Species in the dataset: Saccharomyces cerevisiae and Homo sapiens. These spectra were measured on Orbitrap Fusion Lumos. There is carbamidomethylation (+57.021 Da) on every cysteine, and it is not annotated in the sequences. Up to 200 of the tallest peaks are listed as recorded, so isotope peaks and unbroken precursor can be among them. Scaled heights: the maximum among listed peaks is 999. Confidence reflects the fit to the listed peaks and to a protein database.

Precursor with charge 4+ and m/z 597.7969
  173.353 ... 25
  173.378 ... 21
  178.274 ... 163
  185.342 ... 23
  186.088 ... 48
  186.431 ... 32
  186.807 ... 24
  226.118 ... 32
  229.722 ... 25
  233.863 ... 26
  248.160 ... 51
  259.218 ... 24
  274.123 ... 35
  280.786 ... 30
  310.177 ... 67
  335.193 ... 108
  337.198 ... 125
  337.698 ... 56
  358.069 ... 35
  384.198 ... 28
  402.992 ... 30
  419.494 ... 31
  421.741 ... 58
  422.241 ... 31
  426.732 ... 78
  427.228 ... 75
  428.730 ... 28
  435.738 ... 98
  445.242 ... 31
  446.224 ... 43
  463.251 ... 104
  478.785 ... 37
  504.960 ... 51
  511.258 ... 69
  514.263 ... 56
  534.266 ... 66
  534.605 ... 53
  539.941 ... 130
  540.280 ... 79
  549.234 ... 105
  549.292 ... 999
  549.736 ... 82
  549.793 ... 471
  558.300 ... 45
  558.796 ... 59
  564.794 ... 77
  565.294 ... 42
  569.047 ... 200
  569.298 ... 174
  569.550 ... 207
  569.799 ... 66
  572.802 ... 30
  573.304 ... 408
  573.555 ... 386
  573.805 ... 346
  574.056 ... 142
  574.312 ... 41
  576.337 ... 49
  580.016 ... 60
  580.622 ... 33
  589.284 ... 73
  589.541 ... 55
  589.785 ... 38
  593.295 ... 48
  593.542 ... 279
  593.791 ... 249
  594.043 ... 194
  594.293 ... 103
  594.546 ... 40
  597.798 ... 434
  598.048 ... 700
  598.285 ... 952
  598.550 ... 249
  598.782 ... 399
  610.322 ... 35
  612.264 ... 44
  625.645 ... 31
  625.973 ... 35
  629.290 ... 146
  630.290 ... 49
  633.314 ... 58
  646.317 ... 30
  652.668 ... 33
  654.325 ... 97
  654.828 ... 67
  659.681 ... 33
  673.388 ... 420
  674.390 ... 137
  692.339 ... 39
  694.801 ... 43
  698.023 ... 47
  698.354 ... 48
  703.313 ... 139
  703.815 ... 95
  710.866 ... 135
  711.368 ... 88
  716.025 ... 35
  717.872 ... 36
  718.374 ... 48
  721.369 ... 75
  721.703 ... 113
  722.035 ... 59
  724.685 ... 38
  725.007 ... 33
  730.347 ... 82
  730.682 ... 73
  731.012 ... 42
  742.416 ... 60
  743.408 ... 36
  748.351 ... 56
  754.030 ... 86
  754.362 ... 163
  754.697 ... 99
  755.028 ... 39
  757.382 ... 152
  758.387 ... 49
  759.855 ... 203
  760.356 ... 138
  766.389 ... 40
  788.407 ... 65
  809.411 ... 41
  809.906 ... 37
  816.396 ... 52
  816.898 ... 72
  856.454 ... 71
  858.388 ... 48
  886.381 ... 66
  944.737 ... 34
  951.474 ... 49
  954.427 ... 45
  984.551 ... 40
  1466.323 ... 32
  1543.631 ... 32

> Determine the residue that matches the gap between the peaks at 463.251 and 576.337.
The interval measures 113.086 and matches leucine or isoleucine (L/I), residue mass 113.084.

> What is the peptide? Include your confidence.
1. KANAEDKLLCYKNS(ph)PIQSTK | 99%

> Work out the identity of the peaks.
186.088 (internal AN); 248.160 (y(2)); 274.123 (internal LC); 335.193 (y(3)); 337.198 (y(6)^2); 337.698 (y(6)^2 M+1); 426.732 (b(8)-H2O^2); 427.228 (b(8)-NH3^2); 428.730 (y(8)-H3PO4^2); 435.738 (b(8)^2); 445.242 (y(4)-H2O); 446.224 (y(4)-NH3); 463.251 (y(4)); 514.263 (b(5)); 573.304 (prec-H3PO4^4); 573.555 (prec-H3PO4^4 M+1); 573.805 (prec-H3PO4^4 M+2); 574.056 (prec-H3PO4^4 M+3); 576.337 (y(5)); 593.295 (prec-H2O^4); 593.542 (prec-NH3^4); 593.791 (prec-NH3^4 M+1); 594.043 (prec-NH3^4 M+2); 594.293 (prec-NH3^4 M+3); 597.798 (prec^4); 598.048 (prec^4 M+1); 612.264 (b(6)-NH3); 625.645 (y(15)^3); 625.973 (y(15)^3 M+1); 629.290 (b(6)); 630.290 (b(6) M+1); 654.325 (y(11)-H3PO4^2); 654.828 (y(11)-H3PO4^2 M+1); 673.388 (y(6)); 674.390 (y(6) M+1); 692.339 (y(17)^3); 694.801 (y(11)-NH3^2); 703.313 (y(11)^2); 703.815 (y(11)^2 M+1); 710.866 (y(12)-H3PO4^2); 711.368 (y(12)-H3PO4^2 M+1); 717.872 (b(12)^2); 718.374 (b(12)^2 M+1); 730.347 (y(18)^3); 730.682 (y(18)^3 M+1); 731.012 (y(18)^3 M+2); 742.416 (y(7)-H3PO4); 743.408 (y(7)-H3PO4 M+1); 754.030 (y(19)^3); 754.362 (y(19)^3 M+1); 754.697 (y(19)^3 M+2); 755.028 (y(19)^3 M+3); 757.382 (b(7)); 758.387 (b(7) M+1); 759.855 (y(12)^2); 760.356 (y(12)^2 M+1); 766.389 (b(13)-NH3^2); 809.411 (b(14)-H3PO4^2); 809.906 (b(14)-H3PO4^2 M+1); 816.396 (y(13)^2); 816.898 (y(13)^2 M+1); 856.454 (y(8)-H3PO4); 858.388 (b(14)^2); 954.427 (y(8)); 984.551 (y(9)-H3PO4)

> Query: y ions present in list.
y2, y3, y4, y5, y6, y8, y11, y12, y13, y15, y17, y18 and y19.

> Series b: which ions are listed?
b5, b6, b7, b8, b12 and b14.

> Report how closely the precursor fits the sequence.
From the calculated m/z, 597.7962, an error of +1.2 ppm follows.